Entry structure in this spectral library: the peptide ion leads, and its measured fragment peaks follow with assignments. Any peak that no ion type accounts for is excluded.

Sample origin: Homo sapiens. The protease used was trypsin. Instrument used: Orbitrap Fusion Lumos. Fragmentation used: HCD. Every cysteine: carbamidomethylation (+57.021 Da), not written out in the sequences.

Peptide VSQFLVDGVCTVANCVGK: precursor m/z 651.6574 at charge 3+
mz: 1279.5740, I: 5, label: y12
mz: 1008.4590, I: 49, label: y9
mz: 991.4393, I: 7, label: y9-NH3
mz: 945.5030, I: 9, label: b9
mz: 848.4292, I: 53, label: y8
mz: 846.4339, I: 22, label: b8
mz: 828.4255, I: 8, label: b8-H2O
mz: 747.3799, I: 46, label: y7
mz: 674.3864, I: 15, label: b6
mz: 656.3757, I: 5, label: b6-H2O
mz: 648.3130, I: 100, label: y6
mz: 577.2759, I: 30, label: y5
mz: 575.3181, I: 23, label: b5
mz: 558.2908, I: 6, label: b5-NH3
mz: 557.3070, I: 10, label: b5-H2O
mz: 547.3236, I: 7, label: a5
mz: 504.7328, I: 11, label: y9²⁺
mz: 495.7285, I: 5, label: y9-H2O²⁺
mz: 476.2503, I: 11, label: int. SQFL
mz: 463.2338, I: 13, label: y4
mz: 462.2343, I: 11, label: b4
mz: 385.2081, I: 5, label: int. LVDG
mz: 363.1662, I: 12, label: int. SQF
mz: 361.1533, I: 4, label: int. VCT
mz: 360.2277, I: 6, label: int. FLV
mz: 346.1179, I: 4, label: int. ANC
mz: 315.1661, I: 10, label: b3
mz: 303.2022, I: 8, label: y3
mz: 297.1553, I: 10, label: b3-H2O
mz: 272.1239, I: 11, label: int. VDG
mz: 262.0850, I: 4, label: int. CT
mz: 261.1594, I: 11, label: int. FL
mz: 244.0745, I: 4, label: int. CT-H2O
mz: 216.0975, I: 9, label: int. SQ
mz: 204.1339, I: 24, label: y2
mz: 201.1231, I: 5, label: int. TV
mz: 187.1075, I: 6, label: b2
mz: 186.1235, I: 4, label: y2-H2O
mz: 173.1281, I: 9, label: int. TV-CO
mz: 159.1125, I: 4, label: a2
mz: 133.0427, I: 17, label: imm C(cam)
mz: 129.1020, I: 8, label: y1-H2O
mz: 120.0805, I: 6, label: imm F
Probability: 99%

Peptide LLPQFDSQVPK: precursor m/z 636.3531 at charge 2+
mz: 1045.5245, I: 38, label: y9
mz: 948.4771, I: 12, label: y8
mz: 820.4199, I: 33, label: y7
mz: 703.3053, I: 6, label: int. PQFDSQ
mz: 673.3510, I: 6, label: y6
mz: 558.3247, I: 6, label: y5
mz: 523.2689, I: 100, label: y9²⁺
mz: 514.7558, I: 12, label: y9-NH3²⁺
mz: 488.2141, I: 8, label: int. PQFD
mz: 244.1652, I: 30, label: y2
mz: 227.1750, I: 12, label: b2
mz: 199.1802, I: 26, label: a2
mz: 147.1125, I: 12, label: y1
mz: 129.1020, I: 43, label: y1-H2O
mz: 120.0806, I: 9, label: imm F
Probability: 99%

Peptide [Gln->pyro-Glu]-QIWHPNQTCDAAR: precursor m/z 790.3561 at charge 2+
mz: 1263.5204, I: 4, label: b10
mz: 1169.5072, I: 4, label: y10
mz: 1032.4517, I: 100, label: y9
mz: 1015.4278, I: 6, label: y9-NH3
mz: 1014.4384, I: 2, label: y9-H2O
mz: 935.4008, I: 6, label: y8
mz: 918.3751, I: 2, label: y8-NH3
mz: 887.4178, I: 2, label: b7
mz: 821.3550, I: 2, label: y7
mz: 781.8425, I: 7, label: precursor-NH3²⁺
mz: 781.3482, I: 2, label: precursor-H2O²⁺
mz: 759.3529, I: 2, label: b6
mz: 693.2968, I: 3, label: y6
mz: 678.2999, I: 2, label: y11²⁺
mz: 592.2501, I: 3, label: y5
mz: 585.2584, I: 9, label: y10²⁺
mz: 576.2533, I: 8, label: y10-H2O²⁺
mz: 548.2609, I: 23, label: b4
mz: 520.2659, I: 26, label: a4
mz: 516.7300, I: 5, label: y9²⁺
mz: 324.1449, I: 2, label: int. WH
mz: 317.1924, I: 8, label: y3
mz: 296.1498, I: 5, label: int. WH-CO
mz: 235.1186, I: 2, label: int. HP
mz: 175.1184, I: 6, label: y1
mz: 159.0911, I: 7, label: imm W
mz: 110.0708, I: 18, label: imm H
Probability: 99%

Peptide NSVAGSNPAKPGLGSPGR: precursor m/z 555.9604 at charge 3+
mz: 1036.5890, I: 12, label: y11
mz: 939.5351, I: 3, label: y10
mz: 868.4990, I: 6, label: y9
mz: 776.4150, I: 3, label: y17²⁺
mz: 740.4046, I: 76, label: y8
mz: 732.8988, I: 33, label: y16²⁺
mz: 683.3647, I: 100, label: y15²⁺
mz: 674.3596, I: 5, label: y15-H2O²⁺
mz: 647.8464, I: 40, label: y14²⁺
mz: 643.3520, I: 4, label: y7
mz: 638.8408, I: 1, label: y14-H2O²⁺
mz: 626.3254, I: 3, label: y7-NH3
mz: 619.3355, I: 8, label: y13²⁺
mz: 612.2727, I: 2, label: b7-H2O
mz: 586.3296, I: 1, label: y6
mz: 575.8196, I: 7, label: y12²⁺
mz: 518.7982, I: 21, label: y11²⁺
mz: 498.2301, I: 3, label: b6-H2O
mz: 473.2465, I: 7, label: y5
mz: 434.7533, I: 3, label: y9²⁺
mz: 416.2250, I: 1, label: y4
mz: 411.2354, I: 1, label: int. NPAK
mz: 372.1878, I: 3, label: b4
mz: 370.7060, I: 5, label: y8²⁺
mz: 330.1403, I: 2, label: int. AGSN
mz: 329.1931, I: 3, label: y3
mz: 301.1505, I: 19, label: b3
mz: 297.1920, I: 13, label: int. PAK
mz: 284.1240, I: 4, label: b3-NH3
mz: 283.1399, I: 15, label: b3-H2O
mz: 273.1555, I: 2, label: a3
mz: 212.1028, I: 2, label: int. NP
mz: 202.0820, I: 19, label: b2
mz: 200.1393, I: 1, label: int. AK
mz: 187.1076, I: 2, label: int. SV
mz: 184.0714, I: 5, label: b2-H2O
mz: 175.1188, I: 2, label: y1
mz: 174.0871, I: 11, label: a2
mz: 169.0969, I: 2, label: int. PA
mz: 159.1125, I: 3, label: int. SV-CO
mz: 129.0656, I: 2, label: int. AG
Probability: 99%

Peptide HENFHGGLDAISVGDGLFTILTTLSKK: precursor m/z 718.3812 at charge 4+
mz: 1493.8560, I: 9, label: y14
mz: 1191.5569, I: 21, label: b11
mz: 1151.7065, I: 58, label: y10
mz: 1078.4731, I: 15, label: b10
mz: 1007.4324, I: 9, label: b9
mz: 1004.6375, I: 62, label: y9
mz: 984.4703, I: 8, label: b19²⁺
mz: 975.4647, I: 16, label: b19-H2O²⁺
mz: 933.9432, I: 8, label: b18²⁺
mz: 903.5903, I: 46, label: y8
mz: 897.0266, I: 9, label: y17²⁺
mz: 860.4100, I: 40, label: b17²⁺
mz: 840.9860, I: 35, label: y16²⁺ 13C
mz: 840.4842, I: 27, label: y16²⁺
mz: 803.8680, I: 95, label: b16²⁺
mz: 794.8627, I: 12, label: b16-H2O²⁺
mz: 790.5054, I: 67, label: y7
mz: 775.3571, I: 22, label: b15²⁺
mz: 747.4327, I: 13, label: y14²⁺
mz: 713.8788, I: 8, label: precursor-H2O⁴⁺
mz: 680.3270, I: 24, label: b13-H2O²⁺
mz: 677.4209, I: 57, label: y6
mz: 665.2812, I: 8, label: b5
mz: 639.7983, I: 44, label: b12²⁺
mz: 630.7932, I: 47, label: b12-H2O²⁺
mz: 596.2818, I: 38, label: b11²⁺
mz: 539.7400, I: 100, label: b10²⁺
mz: 528.2192, I: 8, label: b4
mz: 504.2213, I: 68, label: b9²⁺
mz: 502.8231, I: 11, label: y9²⁺
mz: 390.1656, I: 22, label: b7²⁺
mz: 362.2393, I: 10, label: y3
mz: 333.1434, I: 8, label: b5²⁺
mz: 230.0772, I: 11, label: int. GDG
mz: 187.1077, I: 9, label: int. SV
mz: 147.1124, I: 9, label: y1
mz: 129.1022, I: 9, label: y1-H2O
mz: 120.0809, I: 53, label: imm F
mz: 110.0714, I: 15, label: imm H
Probability: 99%